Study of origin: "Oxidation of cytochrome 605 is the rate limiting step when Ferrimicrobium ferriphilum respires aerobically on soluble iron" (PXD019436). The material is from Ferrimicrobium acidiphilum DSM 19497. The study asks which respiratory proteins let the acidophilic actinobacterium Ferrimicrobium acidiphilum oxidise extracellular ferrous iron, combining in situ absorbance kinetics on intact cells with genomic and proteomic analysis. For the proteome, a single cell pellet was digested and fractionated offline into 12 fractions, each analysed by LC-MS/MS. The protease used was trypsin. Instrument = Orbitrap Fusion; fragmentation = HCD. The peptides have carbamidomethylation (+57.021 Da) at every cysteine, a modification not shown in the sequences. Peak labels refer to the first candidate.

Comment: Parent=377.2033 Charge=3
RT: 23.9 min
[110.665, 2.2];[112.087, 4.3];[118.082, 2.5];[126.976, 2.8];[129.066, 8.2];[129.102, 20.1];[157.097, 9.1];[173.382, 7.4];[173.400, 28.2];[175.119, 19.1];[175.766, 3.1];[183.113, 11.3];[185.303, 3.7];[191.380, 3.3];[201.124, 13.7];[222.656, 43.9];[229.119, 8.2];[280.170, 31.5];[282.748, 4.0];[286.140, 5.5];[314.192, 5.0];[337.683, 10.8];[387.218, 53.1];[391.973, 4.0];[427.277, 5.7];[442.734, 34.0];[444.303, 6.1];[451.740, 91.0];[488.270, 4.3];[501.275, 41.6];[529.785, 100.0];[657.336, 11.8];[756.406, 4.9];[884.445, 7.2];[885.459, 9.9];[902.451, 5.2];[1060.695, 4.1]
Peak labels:
175.119 → y1+ +R
444.303 → y3+ +LR
222.656 → y3++
280.170 → y4++ +D
337.683 → y5++ +D
387.218 → y6++ +V
451.740 → y7++ +E
501.275 → y8++ +V
529.785 → y9++ +G
129.066 → b2+ +AG
314.192 → y2-NH3+
427.277 → y3-NH3+
657.336 → y5-NH3+
756.406 → y6-NH3+
442.734 → y7-H2O++
129.102 → int. GV-CO
157.097 → int. GV
201.124 → int. VE-CO
229.119 → int. VE
286.140 → int. GVE
112.087 → imm. R-NH3
Peptide matches:
  AGVEVDDLRR | 0.99
Elemental formula: C46H80N16O17
Calculated monoisotopic mass: 1128.5887 Da
Mass error: -0.6 ppm
Explained intensity: 84%
Taxon: Ferrimicrobium acidiphilum
Measured neutral mass: 1128.588 Da
Order taken from the database: L8-R9